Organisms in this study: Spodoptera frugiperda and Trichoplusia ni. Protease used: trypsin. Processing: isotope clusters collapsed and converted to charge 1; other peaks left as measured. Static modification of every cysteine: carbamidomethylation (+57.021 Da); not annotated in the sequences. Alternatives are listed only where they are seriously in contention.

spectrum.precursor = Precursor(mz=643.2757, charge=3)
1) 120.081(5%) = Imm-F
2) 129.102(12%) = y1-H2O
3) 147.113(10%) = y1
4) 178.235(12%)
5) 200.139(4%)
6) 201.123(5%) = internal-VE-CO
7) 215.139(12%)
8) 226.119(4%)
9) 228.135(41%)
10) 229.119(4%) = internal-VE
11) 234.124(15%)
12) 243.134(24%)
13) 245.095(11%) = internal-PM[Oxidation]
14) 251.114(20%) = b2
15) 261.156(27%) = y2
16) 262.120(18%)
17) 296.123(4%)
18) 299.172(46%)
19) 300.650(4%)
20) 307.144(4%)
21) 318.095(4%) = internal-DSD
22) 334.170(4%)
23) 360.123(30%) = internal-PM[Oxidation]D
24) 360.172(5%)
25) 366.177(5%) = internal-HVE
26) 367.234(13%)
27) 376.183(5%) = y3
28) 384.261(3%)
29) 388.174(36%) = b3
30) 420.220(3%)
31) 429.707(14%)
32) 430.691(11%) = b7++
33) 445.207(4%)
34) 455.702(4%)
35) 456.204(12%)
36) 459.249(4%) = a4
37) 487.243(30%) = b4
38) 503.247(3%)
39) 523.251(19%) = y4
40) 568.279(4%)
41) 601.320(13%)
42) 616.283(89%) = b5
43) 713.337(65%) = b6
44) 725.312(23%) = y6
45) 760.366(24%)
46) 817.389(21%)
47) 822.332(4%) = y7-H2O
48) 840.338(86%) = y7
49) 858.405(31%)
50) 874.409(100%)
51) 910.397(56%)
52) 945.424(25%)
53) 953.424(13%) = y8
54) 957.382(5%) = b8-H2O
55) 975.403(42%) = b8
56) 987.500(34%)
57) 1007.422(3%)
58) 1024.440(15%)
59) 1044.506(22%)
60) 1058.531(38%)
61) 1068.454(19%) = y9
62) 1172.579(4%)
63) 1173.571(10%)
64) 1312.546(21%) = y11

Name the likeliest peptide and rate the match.
[Acetyl]-AHHVEPM[Oxidation]DIDSDFDNK
Confidence in the match: 99%
Next best: -

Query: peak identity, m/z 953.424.
It is y8 at m/z 953.424: the last 8 residues (IDSDFDNK), charge 1+.

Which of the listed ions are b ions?
b2, b3, b4, b5, b6, b7 and b8.